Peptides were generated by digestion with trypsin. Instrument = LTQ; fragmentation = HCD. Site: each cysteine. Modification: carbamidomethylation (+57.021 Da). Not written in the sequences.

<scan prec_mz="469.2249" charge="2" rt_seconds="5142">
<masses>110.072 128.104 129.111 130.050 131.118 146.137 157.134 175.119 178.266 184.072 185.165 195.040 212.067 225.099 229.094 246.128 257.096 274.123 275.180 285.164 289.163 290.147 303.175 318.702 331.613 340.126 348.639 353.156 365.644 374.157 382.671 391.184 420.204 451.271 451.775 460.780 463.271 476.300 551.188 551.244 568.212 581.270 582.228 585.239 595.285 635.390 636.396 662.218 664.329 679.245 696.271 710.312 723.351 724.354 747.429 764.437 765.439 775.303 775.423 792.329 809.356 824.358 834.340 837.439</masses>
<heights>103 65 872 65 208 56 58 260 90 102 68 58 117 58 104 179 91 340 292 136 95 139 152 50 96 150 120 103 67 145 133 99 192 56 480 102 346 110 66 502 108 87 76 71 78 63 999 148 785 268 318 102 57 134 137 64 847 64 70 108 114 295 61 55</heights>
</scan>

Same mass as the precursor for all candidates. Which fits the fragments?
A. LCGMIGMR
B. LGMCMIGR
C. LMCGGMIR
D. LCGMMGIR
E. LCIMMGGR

Which one? E, LCIMMGGR.

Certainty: 99%
Peak identities: 175.119 y1, 246.128 a2, 274.123 b2, 289.163 y3, 420.204 y4, 551.244 y5, 664.329 y6, 824.358 y7